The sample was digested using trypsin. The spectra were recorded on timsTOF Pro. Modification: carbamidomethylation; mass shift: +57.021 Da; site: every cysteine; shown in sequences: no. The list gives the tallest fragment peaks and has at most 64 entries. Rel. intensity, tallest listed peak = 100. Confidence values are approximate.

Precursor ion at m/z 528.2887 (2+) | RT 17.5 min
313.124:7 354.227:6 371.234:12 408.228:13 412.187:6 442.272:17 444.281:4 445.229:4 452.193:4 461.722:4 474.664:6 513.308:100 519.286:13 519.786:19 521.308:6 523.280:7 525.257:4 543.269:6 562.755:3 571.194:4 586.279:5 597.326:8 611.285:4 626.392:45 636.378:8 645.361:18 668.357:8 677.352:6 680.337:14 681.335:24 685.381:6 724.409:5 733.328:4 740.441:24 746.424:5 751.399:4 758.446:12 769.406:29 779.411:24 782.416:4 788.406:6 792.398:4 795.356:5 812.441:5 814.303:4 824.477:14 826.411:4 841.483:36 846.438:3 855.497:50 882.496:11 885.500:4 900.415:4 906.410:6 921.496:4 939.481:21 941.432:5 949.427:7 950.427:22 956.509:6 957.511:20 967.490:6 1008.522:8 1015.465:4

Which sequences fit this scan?
VDTNIAAPVR
How sure: near certain

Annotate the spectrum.
y(3)+ 371.234, y(4)+ 442.272, y(5)+ 513.308, y(6)+ 626.392, y(7)+ 740.441, y(8)+ 841.483, y(9)+ 956.509, b(5)+ 543.269, y(9)-NH3+ 939.481, b(4)-H2O+ 412.187, b(5)-H2O+ 525.257, prec-H2O++ 519.286, prec-NH3++ 519.786

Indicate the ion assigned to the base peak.
It is y(5)+ at m/z 513.308: the last 5 residues (AAPVR), charge 1+.